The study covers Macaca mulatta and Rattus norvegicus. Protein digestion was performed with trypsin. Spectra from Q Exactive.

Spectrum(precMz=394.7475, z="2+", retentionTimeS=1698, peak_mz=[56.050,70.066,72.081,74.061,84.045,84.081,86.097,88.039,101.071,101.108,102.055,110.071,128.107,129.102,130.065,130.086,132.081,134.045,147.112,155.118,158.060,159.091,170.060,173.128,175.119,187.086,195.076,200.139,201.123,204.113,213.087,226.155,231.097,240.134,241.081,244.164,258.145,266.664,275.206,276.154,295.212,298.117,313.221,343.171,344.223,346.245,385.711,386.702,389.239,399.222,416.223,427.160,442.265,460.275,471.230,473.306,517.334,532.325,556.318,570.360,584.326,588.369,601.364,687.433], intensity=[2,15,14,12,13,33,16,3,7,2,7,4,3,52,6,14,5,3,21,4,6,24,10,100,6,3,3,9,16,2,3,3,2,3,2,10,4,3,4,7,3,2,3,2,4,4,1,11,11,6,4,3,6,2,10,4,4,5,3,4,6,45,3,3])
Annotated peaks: 72.08 Imm-V, 74.06 a1, 84.05 Imm-E-18, 84.08 Imm-K-17, 86.10 Imm-L/I, 101.11 Imm-K, 102.06 Imm-E, 129.10 y1-18, 130.09 y1-17, 147.11 y1, 173.13 a2, 200.14 int. AK, 201.12 b2, 244.16 a3, 258.15 y2-18, 276.15 y2, 313.22 int. AKL, 344.22 y6^2, 389.24 y3, 442.27 int. AKLE, 517.33 y4, 570.36 y5-18, 588.37 y5, 687.43 y6
Candidate sequences:
1) TVAKLEK [high, 99%]
Calculated mass: 787.4804 Da
Precursor error: +0.1 ppm
Intensity explained: 67%
Cleavages seen: 6 of 6
Precursor neutral mass: 787.480 Da